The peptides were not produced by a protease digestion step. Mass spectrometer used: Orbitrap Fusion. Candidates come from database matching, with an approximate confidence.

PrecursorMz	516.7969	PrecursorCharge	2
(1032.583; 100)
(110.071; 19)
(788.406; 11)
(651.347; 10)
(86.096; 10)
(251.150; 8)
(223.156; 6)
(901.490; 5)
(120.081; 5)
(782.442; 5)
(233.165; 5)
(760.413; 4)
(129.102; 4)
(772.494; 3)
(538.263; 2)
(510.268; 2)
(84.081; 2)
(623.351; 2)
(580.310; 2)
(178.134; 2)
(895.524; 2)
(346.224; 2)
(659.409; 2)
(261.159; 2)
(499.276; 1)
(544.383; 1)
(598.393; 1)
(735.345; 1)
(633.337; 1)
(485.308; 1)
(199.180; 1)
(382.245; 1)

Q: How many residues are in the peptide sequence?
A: Peptide length = 9 residues.

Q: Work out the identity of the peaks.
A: 382.245 y3+ +HLL, 782.442 y7+, 895.524 y8+ +L, 251.150 b2+ +HL, 580.310 b5+ +LSE, 651.347 b6+ +A, 788.406 b7+ +H, 901.490 b8+ +L, 346.224 b3-H2O+, 633.337 b6-H2O+, 223.156 a2+, 623.351 a6+, 760.413 a7+, 1032.583 precursor+, 86.096 Imm-L/I, 110.071 Imm-H

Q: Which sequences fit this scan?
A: HLLSEAHLL 0.99

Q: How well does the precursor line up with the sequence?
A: Against the calculated m/z of 516.7955, the error is +2.8 ppm.

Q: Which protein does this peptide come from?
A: BLOC-2 complex member HPS3 (HPS3, Q969F9), residues 520 to 528.